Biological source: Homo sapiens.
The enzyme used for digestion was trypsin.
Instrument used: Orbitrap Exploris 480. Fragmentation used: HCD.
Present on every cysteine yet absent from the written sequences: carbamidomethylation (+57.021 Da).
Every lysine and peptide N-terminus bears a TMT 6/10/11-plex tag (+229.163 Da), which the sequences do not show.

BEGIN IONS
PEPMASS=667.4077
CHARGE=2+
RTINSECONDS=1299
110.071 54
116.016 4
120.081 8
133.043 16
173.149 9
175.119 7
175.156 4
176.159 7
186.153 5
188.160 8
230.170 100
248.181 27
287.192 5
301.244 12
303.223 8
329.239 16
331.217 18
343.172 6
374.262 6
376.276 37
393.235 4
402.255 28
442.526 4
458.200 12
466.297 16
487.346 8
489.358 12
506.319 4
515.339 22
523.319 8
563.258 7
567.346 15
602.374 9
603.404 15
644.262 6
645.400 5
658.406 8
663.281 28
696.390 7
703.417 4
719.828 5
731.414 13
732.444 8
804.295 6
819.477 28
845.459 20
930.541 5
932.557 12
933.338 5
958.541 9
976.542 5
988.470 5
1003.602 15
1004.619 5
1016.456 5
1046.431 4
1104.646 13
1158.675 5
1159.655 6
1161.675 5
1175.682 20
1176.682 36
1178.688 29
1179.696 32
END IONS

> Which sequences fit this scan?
{"TAISENLK": "almost certain, 99%"}

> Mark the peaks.
230.170 -> whole tag | 303.223 -> a(1) | 331.217 -> b(1) | 374.262 -> a(2) | 376.276 -> y(1) | 402.255 -> b(2) | 487.346 -> a(3) | 489.358 -> y(2) | 515.339 -> b(3) | 602.374 -> b(4) | 603.404 -> y(3) | 658.406 -> precursor-H2O++ | 703.417 -> a(5) | 731.414 -> b(5) | 732.444 -> y(4) | 819.477 -> y(5) | 845.459 -> b(6) | 930.541 -> a(7) | 932.557 -> y(6) | 958.541 -> b(7) | 1003.602 -> y(7)

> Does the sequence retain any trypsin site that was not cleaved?
No missed cleavages.

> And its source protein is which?
Clusterin-like protein 1 (CLUL1, Q15846), residues 28 to 35.